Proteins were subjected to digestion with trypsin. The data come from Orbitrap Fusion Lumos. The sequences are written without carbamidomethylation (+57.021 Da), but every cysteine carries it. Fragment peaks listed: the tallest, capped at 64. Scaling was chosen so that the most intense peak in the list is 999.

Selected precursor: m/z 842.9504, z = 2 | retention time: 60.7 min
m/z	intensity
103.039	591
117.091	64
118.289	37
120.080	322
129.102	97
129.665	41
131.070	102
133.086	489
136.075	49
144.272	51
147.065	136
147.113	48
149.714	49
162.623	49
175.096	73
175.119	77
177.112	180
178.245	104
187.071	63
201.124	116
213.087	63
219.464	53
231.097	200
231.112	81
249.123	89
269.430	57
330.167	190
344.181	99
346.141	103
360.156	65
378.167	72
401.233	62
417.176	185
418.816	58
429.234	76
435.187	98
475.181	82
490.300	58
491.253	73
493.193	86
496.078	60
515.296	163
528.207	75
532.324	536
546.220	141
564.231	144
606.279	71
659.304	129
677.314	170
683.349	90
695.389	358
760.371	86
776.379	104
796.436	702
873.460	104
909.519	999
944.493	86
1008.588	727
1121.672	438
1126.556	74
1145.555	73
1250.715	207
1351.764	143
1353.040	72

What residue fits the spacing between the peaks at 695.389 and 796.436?
The gap comes to 101.047. The residue that fits is threonine (T), residue mass 101.048.

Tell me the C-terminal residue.
It is leucine or isoleucine (L/I).

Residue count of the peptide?
The peptide is 14 residues long.

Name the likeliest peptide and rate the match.
ADFTELVITYPFRL (confidence 99%)

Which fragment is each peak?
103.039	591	?
117.091	64	?
118.289	37	?
120.080	322	Imm-F
129.102	97	?
129.665	41	?
131.070	102	?
133.086	489	?
136.075	49	Imm-Y
144.272	51	?
147.065	136	?
147.113	48	?
149.714	49	?
162.623	49	?
175.096	73	?
175.119	77	?
177.112	180	?
178.245	104	?
187.071	63	b2
201.124	116	?
213.087	63	internal TE-H2O
219.464	53	?
231.097	200	internal TE
231.112	81	internal FT-H2O
249.123	89	internal FT
269.430	57	?
330.167	190	?
344.181	99	internal TEL
346.141	103	?
360.156	65	internal FTE-H2O
378.167	72	internal FTE
401.233	62	internal PFR
417.176	185	b4-H2O
418.816	58	?
429.234	76	?
435.187	98	b4
475.181	82	?
490.300	58	?
491.253	73	internal FTEL
493.193	86	internal DFTE
496.078	60	?
515.296	163	y4-NH3
528.207	75	?
532.324	536	y4
546.220	141	b5-H2O
564.231	144	b5
606.279	71	?
659.304	129	b6-H2O
677.314	170	b6
683.349	90	?
695.389	358	y5
760.371	86	?
776.379	104	b7
796.436	702	y6
873.460	104	?
909.519	999	y7
944.493	86	?
1008.588	727	y8
1121.672	438	y9
1126.556	74	?
1145.555	73	?
1250.715	207	y10
1351.764	143	y11
1353.040	72	?

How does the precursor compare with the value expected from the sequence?
Expected m/z 842.9509; deviation -0.6 ppm.

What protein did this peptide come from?
Lipid A 3-O-deacylase (PIOMA14_II_0639, A0A0T7APU9), residues 417 to 430 (shared; other genes: 12).